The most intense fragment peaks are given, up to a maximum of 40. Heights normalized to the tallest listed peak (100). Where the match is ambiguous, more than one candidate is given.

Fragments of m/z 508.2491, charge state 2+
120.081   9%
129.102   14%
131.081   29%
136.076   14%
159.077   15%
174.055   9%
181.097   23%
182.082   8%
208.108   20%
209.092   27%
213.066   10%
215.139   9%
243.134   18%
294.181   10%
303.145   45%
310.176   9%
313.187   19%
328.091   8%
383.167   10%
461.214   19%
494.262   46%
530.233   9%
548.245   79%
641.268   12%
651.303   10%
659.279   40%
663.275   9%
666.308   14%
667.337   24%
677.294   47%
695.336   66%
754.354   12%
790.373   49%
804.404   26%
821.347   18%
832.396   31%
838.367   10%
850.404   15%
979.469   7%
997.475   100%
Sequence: QPLESGTHF, 0.99
Calculated monoisotopic mass: 1014.4771 Da; Share of listed intensity explained: 57%; Protein match: Eukaryotic translation initiation factor 4 gamma 2 (EIF4G2, P78344); Stretches of unproven order: Q1-P2, G6-T7
Marked peaks:
imm(F): 120.08
int GT-CO: 131.08
int GT: 159.08
b2-H2O: 208.11
b2-NH3: 209.09
int LE-CO: 215.14
int LE: 243.13
y2: 303.15
int SGTH: 383.17
y4: 461.21
y5-H2O: 530.23
y5: 548.25
y6-H2O: 659.28
y6: 677.29
b7-H2O: 695.34
y7: 790.37
b8-H2O: 832.40
b8: 850.40

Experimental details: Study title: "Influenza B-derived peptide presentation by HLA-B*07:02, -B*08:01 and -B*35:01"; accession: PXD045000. The analysed material came from Homo sapiens. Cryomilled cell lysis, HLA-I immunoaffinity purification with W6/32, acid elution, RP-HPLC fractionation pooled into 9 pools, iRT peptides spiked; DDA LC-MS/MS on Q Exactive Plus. Recorded for this sample: strain: C1R.B*35:01; material: B-lymphoblastoid cells; genotype: transfected with HLA-B*35:01; treatment: uninfected; extract: HLA class I peptides immunopurified with W6/32 antibody; fraction: pool 3. No protease was added before measurement.